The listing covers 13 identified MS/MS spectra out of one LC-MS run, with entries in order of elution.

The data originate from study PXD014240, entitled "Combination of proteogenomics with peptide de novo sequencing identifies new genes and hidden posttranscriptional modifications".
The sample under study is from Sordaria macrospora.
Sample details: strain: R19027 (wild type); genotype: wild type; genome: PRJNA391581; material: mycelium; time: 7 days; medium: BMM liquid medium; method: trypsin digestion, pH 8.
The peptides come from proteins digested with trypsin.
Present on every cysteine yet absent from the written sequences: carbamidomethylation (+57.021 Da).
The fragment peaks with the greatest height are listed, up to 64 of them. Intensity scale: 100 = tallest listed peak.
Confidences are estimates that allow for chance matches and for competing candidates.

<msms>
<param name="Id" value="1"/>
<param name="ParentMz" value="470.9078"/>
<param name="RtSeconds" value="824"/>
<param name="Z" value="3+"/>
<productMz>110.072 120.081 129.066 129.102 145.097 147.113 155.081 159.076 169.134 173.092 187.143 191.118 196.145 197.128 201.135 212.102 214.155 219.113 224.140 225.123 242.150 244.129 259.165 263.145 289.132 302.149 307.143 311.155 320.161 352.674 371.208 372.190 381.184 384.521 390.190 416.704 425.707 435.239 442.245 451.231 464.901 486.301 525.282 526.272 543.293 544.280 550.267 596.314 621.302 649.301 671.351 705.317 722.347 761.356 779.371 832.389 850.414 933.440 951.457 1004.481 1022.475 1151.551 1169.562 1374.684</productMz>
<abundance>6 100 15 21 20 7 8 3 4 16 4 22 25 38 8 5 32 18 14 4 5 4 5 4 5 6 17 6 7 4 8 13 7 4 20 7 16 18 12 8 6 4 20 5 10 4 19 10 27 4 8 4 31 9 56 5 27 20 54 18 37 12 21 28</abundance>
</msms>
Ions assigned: 120.08 = imm(F); 129.07 = AG internal; 129.10 = y1-H2O; 145.10 = AT-CO internal; 147.11 = y1; 155.08 = AT-H2O internal; 159.08 = GT internal; 173.09 = AT internal; 191.12 = FA-CO internal; 214.16 = a2; 219.11 = FA internal; 224.14 = b2-H2O; 225.12 = b2-NH3; 242.15 = b2; 244.13 = DK internal; 289.13 = y2-H2O; 302.15 = y5-H2O++; 307.14 = y2; 311.16 = y5++; 320.16 = FAT internal; 352.67 = y6-H2O++; 371.21 = b3-H2O; 372.19 = b3-NH3; 381.18 = y7-H2O++; 390.19 = y7++; 416.70 = y8-H2O++; 425.71 = y8++; 435.24 = y3; 442.25 = b4-H2O; 464.90 = precursor-H2O+++; 543.29 = b5-H2O; 544.28 = b5-NH3; 550.27 = y4; 621.30 = y5; 671.35 = b7-H2O; 705.32 = y6-NH3; 722.35 = y6; 761.36 = y7-H2O; 779.37 = y7; 850.41 = y8; 933.44 = y9-H2O; 951.46 = y9; 1004.48 = y10-H2O; 1151.55 = y11-H2O; 1169.56 = y11
Interpretation: QIFATAGTADKCK
Match probability: 0.99
Alternative assignments: nothing close
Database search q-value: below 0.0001

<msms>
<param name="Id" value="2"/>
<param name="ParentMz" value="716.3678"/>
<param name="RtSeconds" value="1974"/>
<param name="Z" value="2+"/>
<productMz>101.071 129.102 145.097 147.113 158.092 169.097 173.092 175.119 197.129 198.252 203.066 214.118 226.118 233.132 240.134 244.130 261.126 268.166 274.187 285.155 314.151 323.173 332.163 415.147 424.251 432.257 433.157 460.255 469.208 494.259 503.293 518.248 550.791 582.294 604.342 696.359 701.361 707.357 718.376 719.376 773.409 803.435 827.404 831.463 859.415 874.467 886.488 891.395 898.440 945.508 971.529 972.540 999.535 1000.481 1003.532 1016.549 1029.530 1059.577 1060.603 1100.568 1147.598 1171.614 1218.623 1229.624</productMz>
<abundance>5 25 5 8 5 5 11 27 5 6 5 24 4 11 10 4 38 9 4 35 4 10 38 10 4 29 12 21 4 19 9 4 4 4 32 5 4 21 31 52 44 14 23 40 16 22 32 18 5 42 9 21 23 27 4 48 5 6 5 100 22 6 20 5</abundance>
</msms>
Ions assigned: 101.07 = imm(Q); 158.09 = y1-NH3; 175.12 = y1; 197.13 = b2-CH4SO; 233.13 = a2; 261.13 = b2; 268.17 = b3-CH4SO; 314.15 = b3-H2O; 332.16 = b3; 503.29 = y4; 550.79 = y11++; 707.36 = precursor-H2O++; 803.44 = y8; 874.47 = y9; 1100.57 = y11; 1171.61 = y12
Interpretation: M(ox)LAPEAGGSVIQSR
Match probability: 0.99
Alternative assignments: nothing close
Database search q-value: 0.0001
Probably mixed in: VSGCGLYTTPYSK (2+, m/z 716.84): 147.11 = y1; 244.13 = b3; 494.26 = y4; 696.36 = y6; 859.42 = y7; 1029.53 = y9

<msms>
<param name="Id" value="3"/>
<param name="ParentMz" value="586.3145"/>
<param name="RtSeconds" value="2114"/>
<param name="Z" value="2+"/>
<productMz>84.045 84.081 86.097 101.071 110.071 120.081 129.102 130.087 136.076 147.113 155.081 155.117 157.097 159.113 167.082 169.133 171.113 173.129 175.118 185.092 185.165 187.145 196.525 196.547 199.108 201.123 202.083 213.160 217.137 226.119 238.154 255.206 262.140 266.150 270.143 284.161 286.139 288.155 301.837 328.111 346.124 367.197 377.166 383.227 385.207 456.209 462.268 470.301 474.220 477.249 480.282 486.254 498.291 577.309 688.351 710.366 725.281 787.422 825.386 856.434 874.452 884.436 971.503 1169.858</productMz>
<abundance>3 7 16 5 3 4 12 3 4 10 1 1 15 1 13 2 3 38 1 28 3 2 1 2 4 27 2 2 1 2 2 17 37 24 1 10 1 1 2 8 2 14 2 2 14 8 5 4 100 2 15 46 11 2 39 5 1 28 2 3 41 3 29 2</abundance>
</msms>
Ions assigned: 84.08 = imm(K-NH3); 86.10 = imm(L/I); 129.10 = y1-H2O; 130.09 = y1-NH3; 147.11 = y1; 157.10 = PS-CO internal; 167.08 = PS-H2O internal; 171.11 = TP-CO internal; 173.13 = a2; 185.09 = PS internal; 199.11 = TP internal; 201.12 = b2; 262.14 = y2; 266.15 = PSV-H2O internal; 270.14 = SVT-H2O internal; 284.16 = PSV internal; 286.14 = TPS internal; 288.16 = SVT internal; 328.11 = PDD internal; 367.20 = b4-H2O; 377.17 = y3; 385.21 = b4; 456.21 = y4-H2O; 474.22 = y4; 477.25 = y9-H2O++; 486.25 = y9++; 498.29 = PSVTI internal; 577.31 = precursor-H2O++; 688.35 = y6; 787.42 = y7; 856.43 = y8-H2O; 874.45 = y8; 971.50 = y9
Interpretation: VTPSVTIPDDK
Match probability: 0.99
Alternative assignments: nothing close
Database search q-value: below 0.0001

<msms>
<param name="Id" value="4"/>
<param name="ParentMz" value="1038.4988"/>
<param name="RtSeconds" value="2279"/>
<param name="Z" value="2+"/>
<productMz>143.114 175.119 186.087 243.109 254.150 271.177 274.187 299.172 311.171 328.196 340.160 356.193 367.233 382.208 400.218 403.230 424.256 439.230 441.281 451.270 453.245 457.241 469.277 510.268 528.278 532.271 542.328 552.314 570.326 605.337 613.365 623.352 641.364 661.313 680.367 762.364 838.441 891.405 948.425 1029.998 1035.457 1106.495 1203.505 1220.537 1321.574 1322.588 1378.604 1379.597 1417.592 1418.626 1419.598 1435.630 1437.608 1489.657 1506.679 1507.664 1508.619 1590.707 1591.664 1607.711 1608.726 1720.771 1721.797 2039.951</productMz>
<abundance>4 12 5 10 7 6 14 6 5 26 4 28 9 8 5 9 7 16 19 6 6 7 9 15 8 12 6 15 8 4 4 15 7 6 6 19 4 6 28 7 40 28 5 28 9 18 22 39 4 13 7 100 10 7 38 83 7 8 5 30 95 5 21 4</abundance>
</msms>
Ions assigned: 175.12 = y1; 186.09 = NA internal; 274.19 = y2; 299.17 = IGGA internal; 328.20 = a5; 356.19 = b5; 403.23 = y3; 441.28 = a6; 451.27 = b6-H2O; 469.28 = b6; 532.27 = y4; 542.33 = a7; 552.31 = b7-H2O; 570.33 = b7; 613.37 = a8; 623.35 = b8-H2O; 641.36 = b8; 661.31 = y5; 680.37 = b9-H2O; 762.36 = y6; 838.44 = b11-H2O; 891.41 = y7; 948.43 = y8; 1035.46 = y9; 1106.50 = y10; 1203.51 = y11-NH3; 1220.54 = y11; 1321.57 = y12; 1378.60 = y13; 1435.63 = y14; 1506.68 = y15; 1607.71 = y16
Interpretation: GIGGALTAGGTNASGETEEEVR
Match probability: 0.99
Alternative assignments: nothing close
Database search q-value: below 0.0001

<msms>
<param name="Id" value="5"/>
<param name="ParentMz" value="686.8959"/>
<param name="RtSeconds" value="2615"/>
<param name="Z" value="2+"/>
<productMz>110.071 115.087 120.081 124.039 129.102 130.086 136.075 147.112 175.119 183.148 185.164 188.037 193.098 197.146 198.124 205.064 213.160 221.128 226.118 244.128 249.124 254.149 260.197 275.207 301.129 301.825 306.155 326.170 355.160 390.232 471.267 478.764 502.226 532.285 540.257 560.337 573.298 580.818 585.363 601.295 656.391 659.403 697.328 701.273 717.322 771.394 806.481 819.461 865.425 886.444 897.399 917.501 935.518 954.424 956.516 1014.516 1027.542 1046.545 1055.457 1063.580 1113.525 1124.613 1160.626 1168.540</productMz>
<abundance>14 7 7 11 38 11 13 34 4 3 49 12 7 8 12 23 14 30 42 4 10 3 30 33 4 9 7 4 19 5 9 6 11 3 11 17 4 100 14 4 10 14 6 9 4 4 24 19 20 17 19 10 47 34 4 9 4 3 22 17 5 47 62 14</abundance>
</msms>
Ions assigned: 120.08 = imm(F); 129.10 = y1-H2O; 130.09 = y1-NH3; 147.11 = y1; 185.16 = a2; 198.12 = PQ-CO internal; 213.16 = b2; 226.12 = PQ internal; 244.13 = DK internal; 275.21 = y2; 355.16 = PQE internal; 390.23 = y3; 502.23 = PQEF internal; 532.29 = y9++; 560.34 = y5; 580.82 = y10++; 601.30 = PQEFV internal; 659.40 = y6; 806.48 = y7; 917.50 = y8-H2O; 935.52 = y8; 1046.55 = y9-NH3; 1063.58 = y9; 1160.63 = y10
Interpretation: VLPQEFVGLDKK
Match probability: 0.99
Alternative assignments: nothing close
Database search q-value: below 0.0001

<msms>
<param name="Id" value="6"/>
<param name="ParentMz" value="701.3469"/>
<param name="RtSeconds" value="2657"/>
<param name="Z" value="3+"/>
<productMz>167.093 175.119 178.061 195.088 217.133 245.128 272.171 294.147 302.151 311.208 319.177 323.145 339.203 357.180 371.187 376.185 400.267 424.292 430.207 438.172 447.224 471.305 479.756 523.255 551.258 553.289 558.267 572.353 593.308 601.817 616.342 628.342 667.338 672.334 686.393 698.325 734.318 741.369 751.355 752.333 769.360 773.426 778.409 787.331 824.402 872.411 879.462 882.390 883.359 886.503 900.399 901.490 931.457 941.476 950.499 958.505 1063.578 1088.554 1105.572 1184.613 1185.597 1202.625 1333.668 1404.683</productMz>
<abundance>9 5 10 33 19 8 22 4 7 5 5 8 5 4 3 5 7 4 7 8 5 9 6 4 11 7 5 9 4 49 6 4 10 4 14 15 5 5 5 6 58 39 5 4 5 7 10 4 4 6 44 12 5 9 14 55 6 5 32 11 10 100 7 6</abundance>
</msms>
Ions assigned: 167.09 = a2; 175.12 = y1; 195.09 = b2; 217.13 = PF-CO internal; 245.13 = PF internal; 272.17 = y2; 302.15 = PFG internal; 323.15 = b3; 357.18 = QDL internal; 376.19 = DLF internal; 400.27 = y3; 430.21 = PFGQ internal; 438.17 = b4; 447.22 = DLFA internal; 471.31 = y4; 479.76 = y9++; 551.26 = b5; 553.29 = y10++; 572.35 = y5; 593.31 = y11-NH3++; 601.82 = y11++; 667.34 = y12++; 686.39 = y6; 698.33 = b6; 741.37 = a7; 751.36 = b7-H2O; 752.33 = b7-NH3; 769.36 = b7; 773.43 = y7; 872.41 = a8; 882.39 = b8-H2O; 900.40 = b8; 901.49 = y8; 941.48 = y9-NH3; 958.51 = y9; 1088.55 = y10-NH3; 1105.57 = y10; 1184.61 = y11-H2O; 1185.60 = y11-NH3; 1202.63 = y11; 1333.67 = y12
Interpretation: GHQDLFAMPFGQSNTAKPR
Match probability: 0.99
Alternative assignments: nothing close
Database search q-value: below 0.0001
Probably mixed in: IGPALATGNTIVM(ox)K (2+, m/z 701.39): 294.15 = y2; 339.20 = b4; 778.41 = y7; 879.46 = y8; 950.50 = y9; 1063.58 = y10

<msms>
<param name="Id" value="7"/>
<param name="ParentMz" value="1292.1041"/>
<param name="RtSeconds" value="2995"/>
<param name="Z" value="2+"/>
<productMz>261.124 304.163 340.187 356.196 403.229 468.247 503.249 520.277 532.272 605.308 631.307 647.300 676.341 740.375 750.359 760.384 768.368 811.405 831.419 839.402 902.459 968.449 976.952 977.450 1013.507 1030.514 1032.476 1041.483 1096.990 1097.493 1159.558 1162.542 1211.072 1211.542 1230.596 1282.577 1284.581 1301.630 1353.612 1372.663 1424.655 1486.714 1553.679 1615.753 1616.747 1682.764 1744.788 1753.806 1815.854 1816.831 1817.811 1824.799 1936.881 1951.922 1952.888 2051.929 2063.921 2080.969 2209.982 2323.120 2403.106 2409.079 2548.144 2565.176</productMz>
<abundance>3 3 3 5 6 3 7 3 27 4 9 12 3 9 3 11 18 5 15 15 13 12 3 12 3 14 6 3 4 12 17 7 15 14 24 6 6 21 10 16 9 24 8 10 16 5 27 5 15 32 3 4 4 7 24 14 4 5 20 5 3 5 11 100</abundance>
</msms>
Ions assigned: 261.12 = b2; 304.16 = y2; 340.19 = PLE internal; 356.20 = b3-H2O; 403.23 = y3; 468.25 = PLEQ internal; 503.25 = b4; 532.27 = y4; 605.31 = PLEQH internal; 631.31 = b5; 647.30 = y5; 676.34 = PLEQHA internal; 740.38 = a6; 750.36 = b6-H2O; 760.38 = y6; 768.37 = b6; 811.41 = a7; 831.42 = y7; 839.40 = b7; 902.46 = y8; 968.45 = b8; 976.95 = y18++; 1030.51 = y9; 1032.48 = y19-NH3++; 1096.99 = y20-NH3++; 1097.49 = b9; 1159.56 = y10; 1211.54 = b10; 1230.60 = y11; 1282.58 = b11; 1301.63 = y12; 1353.61 = b12; 1372.66 = y13; 1424.66 = b13; 1486.71 = y14; 1553.68 = b14; 1615.75 = y15; 1616.75 = y15 isotope; 1744.79 = y16; 1815.85 = y17; 1936.88 = b18; 1952.89 = y18; 2051.93 = b19; 2063.92 = y19-NH3; 2080.97 = y19; 2209.98 = y20; 2403.11 = y22-NH3; 2409.08 = b22
Interpretation: YPLEQHAEENAAAEQAALDEVER
Match probability: 0.99
Alternative assignments: nothing close
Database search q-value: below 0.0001

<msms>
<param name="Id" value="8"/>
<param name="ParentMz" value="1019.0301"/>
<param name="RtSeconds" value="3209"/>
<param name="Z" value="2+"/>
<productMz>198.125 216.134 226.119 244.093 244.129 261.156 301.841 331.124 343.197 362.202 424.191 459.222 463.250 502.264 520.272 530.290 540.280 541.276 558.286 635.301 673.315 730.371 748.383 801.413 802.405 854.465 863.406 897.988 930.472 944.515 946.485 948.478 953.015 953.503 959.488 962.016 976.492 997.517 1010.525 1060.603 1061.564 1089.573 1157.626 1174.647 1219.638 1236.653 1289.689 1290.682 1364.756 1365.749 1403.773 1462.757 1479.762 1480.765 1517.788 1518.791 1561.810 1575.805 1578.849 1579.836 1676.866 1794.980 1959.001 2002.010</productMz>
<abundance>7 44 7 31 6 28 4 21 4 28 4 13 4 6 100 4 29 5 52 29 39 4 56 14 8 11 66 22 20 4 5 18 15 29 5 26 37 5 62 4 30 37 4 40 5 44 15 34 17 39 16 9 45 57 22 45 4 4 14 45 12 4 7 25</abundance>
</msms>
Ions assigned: 198.13 = SK-H2O internal; 216.13 = SK internal; 244.09 = b2; 244.13 = y2-NH3; 261.16 = y2; 331.12 = b3; 343.20 = KVD internal; 362.20 = y3; 459.22 = b4; 463.25 = y4; 502.26 = y5-H2O; 520.27 = y5; 530.29 = a5; 540.28 = b5-H2O; 558.29 = b5; 635.30 = y6; 673.32 = b6; 730.37 = y7-H2O; 748.38 = y7; 801.41 = b7; 863.41 = y8; 930.47 = b8-H2O; 948.48 = b8; 953.02 = y17-NH3++; 976.49 = y9; 1010.53 = precursor-NH3++; 1061.56 = b9; 1089.57 = y10; 1157.63 = b10-NH3; 1174.65 = b10; 1219.64 = y11-NH3; 1236.65 = y11; 1289.69 = b11; 1364.76 = y12; 1462.76 = y13-NH3; 1479.76 = y13; 1480.77 = y13 isotope; 1517.79 = b13; 1561.81 = y14-NH3; 1578.85 = y14
Interpretation: DQSKVDKFLIDLDGTTNK
Match probability: 0.99
Alternative assignments: nothing close
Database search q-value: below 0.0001

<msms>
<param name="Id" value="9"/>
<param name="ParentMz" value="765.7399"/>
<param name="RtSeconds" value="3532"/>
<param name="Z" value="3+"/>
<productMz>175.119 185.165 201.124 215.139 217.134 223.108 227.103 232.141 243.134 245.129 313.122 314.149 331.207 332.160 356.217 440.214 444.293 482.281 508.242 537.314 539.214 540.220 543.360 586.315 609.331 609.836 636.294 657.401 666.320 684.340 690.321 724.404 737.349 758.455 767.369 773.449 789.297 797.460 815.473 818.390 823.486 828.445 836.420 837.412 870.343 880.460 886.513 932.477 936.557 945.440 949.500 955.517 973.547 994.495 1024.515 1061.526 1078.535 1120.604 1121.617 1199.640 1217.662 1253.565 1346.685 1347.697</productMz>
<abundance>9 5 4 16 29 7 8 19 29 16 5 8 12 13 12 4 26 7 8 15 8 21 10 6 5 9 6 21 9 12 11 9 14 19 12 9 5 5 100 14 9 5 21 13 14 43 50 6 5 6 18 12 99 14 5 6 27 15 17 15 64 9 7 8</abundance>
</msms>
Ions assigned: 175.12 = y1; 201.12 = TV internal; 215.14 = IE-CO internal; 217.13 = PF-CO internal; 223.11 = a2; 227.10 = EP internal; 232.14 = y2; 243.13 = IE internal; 245.13 = PF internal; 314.15 = PFS-H2O internal; 331.21 = y3; 332.16 = PFS internal; 444.29 = y4; 508.24 = b4; 543.36 = y5; 609.33 = y12++; 636.29 = b5; 657.40 = y6; 737.35 = b6; 758.46 = y7; 797.46 = y8-H2O; 815.47 = y8; 818.39 = b7-H2O; 836.42 = b7; 886.51 = y9; 932.48 = b8-NH3; 949.50 = b8; 955.52 = y10-H2O; 973.55 = y10; 1061.53 = b9-NH3; 1078.54 = b9; 1120.60 = y11; 1199.64 = y12-H2O; 1217.66 = y12; 1346.69 = y13; 1347.70 = y13 isotope
Interpretation: SYKEQTVIEPFSAGTNVIVGR
Match probability: 0.99
Alternative assignments: nothing close
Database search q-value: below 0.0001

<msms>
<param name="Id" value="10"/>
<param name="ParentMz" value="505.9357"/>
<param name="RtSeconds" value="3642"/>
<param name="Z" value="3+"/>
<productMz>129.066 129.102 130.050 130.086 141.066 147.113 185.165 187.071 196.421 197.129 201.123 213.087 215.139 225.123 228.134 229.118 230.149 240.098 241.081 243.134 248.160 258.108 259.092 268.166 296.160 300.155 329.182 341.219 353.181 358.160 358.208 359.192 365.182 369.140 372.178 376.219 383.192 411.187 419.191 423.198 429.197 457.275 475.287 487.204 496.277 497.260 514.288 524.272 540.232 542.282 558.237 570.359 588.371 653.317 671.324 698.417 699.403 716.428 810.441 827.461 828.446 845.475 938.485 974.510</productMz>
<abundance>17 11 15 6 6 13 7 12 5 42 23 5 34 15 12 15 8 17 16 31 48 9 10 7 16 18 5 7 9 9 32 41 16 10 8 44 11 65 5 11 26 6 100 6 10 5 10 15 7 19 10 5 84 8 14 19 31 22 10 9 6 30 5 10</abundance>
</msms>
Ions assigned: 129.10 = y1-H2O; 130.09 = y1-NH3; 147.11 = y1; 187.07 = AD internal; 201.12 = DL-CO internal; 215.14 = a2; 225.12 = b2-H2O; 228.13 = VQ internal; 229.12 = DL internal; 230.15 = y2-H2O; 240.10 = EQ-H2O internal; 241.08 = EE-H2O internal; 243.13 = b2; 248.16 = y2; 258.11 = EQ internal; 259.09 = EE internal; 296.16 = b3-H2O; 300.16 = LAD internal; 329.18 = VQT internal; 341.22 = QLV internal; 358.16 = DLE internal; 358.21 = y3-H2O; 359.19 = y3-NH3; 372.18 = LEE internal; 376.22 = y3; 411.19 = b4-H2O; 429.20 = b4; 457.28 = y4-H2O; 475.29 = y4; 487.20 = DLEE internal; 514.29 = a5; 524.27 = b5-H2O; 542.28 = b5; 570.36 = y5-H2O; 588.37 = y5; 653.32 = b6-H2O; 671.32 = b6; 698.42 = y6-H2O; 699.40 = y6-NH3; 716.43 = y6; 827.46 = y7-H2O; 828.45 = y7-NH3; 845.48 = y7; 974.51 = y8
Interpretation: ELADLEEQLVQTK
Match probability: 0.99
Alternative assignments: nothing close
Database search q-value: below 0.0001

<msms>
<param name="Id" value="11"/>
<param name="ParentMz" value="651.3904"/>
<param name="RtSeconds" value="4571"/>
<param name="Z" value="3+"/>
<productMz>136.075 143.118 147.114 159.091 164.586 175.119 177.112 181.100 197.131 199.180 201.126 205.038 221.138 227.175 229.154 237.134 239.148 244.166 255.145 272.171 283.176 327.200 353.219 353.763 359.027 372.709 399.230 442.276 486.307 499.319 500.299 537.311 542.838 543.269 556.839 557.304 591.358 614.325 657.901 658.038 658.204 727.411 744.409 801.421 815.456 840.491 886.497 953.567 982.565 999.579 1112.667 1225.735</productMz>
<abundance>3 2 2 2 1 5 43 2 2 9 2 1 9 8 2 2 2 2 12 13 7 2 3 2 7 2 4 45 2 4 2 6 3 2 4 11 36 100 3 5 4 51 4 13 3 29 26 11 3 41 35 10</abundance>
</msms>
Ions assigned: 175.12 = y1; 199.18 = LL-CO internal; 227.18 = LL internal; 255.15 = y2-NH3; 272.17 = y2; 399.23 = b8-H2O++; 442.28 = y4; 499.32 = b5; 500.30 = b10++; 556.84 = b11++; 557.30 = y5; 614.33 = y6; 727.41 = y7; 815.46 = b8; 840.49 = y8; 886.50 = b9; 953.57 = y9; 982.57 = b10-NH3; 999.58 = b10; 1112.67 = b11
Interpretation: KTGLVTSQALLLLGDGLPR
Match probability: 0.99
Alternative assignments: nothing close
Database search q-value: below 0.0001

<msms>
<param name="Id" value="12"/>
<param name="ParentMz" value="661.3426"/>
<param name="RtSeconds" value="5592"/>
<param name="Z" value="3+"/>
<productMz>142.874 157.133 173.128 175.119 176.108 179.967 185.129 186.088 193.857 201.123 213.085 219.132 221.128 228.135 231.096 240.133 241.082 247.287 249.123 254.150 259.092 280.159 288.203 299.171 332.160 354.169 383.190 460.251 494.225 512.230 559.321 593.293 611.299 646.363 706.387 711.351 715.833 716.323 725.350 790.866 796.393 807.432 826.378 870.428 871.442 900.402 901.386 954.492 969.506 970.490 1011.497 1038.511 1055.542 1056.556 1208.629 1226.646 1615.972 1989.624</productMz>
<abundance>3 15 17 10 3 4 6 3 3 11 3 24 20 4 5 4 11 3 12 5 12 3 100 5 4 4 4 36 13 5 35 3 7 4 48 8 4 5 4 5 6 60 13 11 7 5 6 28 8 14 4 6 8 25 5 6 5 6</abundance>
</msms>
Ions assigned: 173.13 = TV-CO internal; 175.12 = y1; 186.09 = QG internal; 201.12 = TV internal; 221.13 = TF-CO internal; 228.14 = VQ internal; 231.10 = a2; 241.08 = b2-H2O; 249.12 = TF internal; 259.09 = b2; 280.16 = y5++; 288.20 = y2; 299.17 = QGL internal; 354.17 = b3-H2O; 460.25 = y4; 512.23 = b5-H2O; 559.32 = y5; 611.30 = b6-H2O; 706.39 = y6; 796.39 = b8-H2O; 807.43 = y7; 954.49 = y8; 1011.50 = b10-NH3; 1038.51 = y9-NH3; 1055.54 = y9; 1208.63 = y11-NH3
Interpretation: EELGTVQGLTFTFVGDLR
Match probability: 0.90
Alternative assignments: nothing close
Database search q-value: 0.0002

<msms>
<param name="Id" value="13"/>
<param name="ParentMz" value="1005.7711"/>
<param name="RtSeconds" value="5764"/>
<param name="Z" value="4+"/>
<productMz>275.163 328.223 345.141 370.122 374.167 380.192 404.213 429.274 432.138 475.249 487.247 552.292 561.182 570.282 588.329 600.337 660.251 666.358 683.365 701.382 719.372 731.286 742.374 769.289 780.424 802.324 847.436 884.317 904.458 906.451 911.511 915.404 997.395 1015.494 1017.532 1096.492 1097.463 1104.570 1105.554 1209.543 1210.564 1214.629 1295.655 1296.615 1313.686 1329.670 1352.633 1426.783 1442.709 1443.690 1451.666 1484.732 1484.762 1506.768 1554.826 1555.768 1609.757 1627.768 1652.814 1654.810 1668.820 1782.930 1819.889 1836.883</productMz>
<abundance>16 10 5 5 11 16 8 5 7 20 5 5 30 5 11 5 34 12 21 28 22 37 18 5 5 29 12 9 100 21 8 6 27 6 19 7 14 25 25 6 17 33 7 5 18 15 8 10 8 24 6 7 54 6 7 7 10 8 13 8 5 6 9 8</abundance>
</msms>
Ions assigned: 328.22 = b3; 374.17 = TGSQ internal; 380.19 = PGPQ internal; 404.21 = y4; 429.27 = b4; 475.25 = y5; 588.33 = y6; 683.37 = b7-H2O; 701.38 = b7; 719.37 = y7; 742.37 = y15++; 780.42 = b8-H2O; 847.44 = y8; 904.46 = y9; 911.51 = b9; 1017.53 = y10; 1104.57 = y11; 1214.63 = y12-H2O; 1329.67 = y13; 1506.77 = y30++
Interpretation: TLITGSQPLPSPLNASFSHGSIFPSPGPQSLGQMLAEGAK
Match probability: 0.90
Alternative assignments: nothing close
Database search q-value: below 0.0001